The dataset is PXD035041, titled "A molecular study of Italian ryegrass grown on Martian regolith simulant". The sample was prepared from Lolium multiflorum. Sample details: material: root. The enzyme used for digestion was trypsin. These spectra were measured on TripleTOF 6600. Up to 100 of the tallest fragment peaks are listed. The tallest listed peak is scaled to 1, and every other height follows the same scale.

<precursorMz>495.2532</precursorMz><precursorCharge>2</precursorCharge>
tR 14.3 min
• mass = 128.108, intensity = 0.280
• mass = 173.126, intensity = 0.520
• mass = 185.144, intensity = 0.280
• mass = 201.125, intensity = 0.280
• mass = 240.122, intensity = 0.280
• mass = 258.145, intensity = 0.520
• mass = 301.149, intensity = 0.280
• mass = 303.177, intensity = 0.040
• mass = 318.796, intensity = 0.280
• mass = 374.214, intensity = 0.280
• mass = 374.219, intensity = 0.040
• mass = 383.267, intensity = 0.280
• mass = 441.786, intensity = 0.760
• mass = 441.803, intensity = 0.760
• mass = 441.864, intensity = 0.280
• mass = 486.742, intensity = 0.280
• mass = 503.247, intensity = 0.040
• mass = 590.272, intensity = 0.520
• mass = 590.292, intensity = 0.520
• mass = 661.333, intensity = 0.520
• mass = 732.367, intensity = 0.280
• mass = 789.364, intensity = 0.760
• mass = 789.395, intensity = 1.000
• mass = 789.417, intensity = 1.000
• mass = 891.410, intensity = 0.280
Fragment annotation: 303.177 [y3], 374.214 [y4], 503.247 [y5], 590.292 [y6], 661.333 [y7], 732.367 [y8], 789.395 [y9], 201.125 [b2], 258.145 [b3], 173.126 [a2], 486.742 [precursor-NH3 2+], 301.149 [internal-TGAA]
Candidates:
- VTGAASEAAGR [0.99]
Theoretical neutral mass: 988.4938 Da | Precursor error: -1.9 ppm | Bonds covered: 7 of 10 | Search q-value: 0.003 | Measured neutral mass: 988.492 Da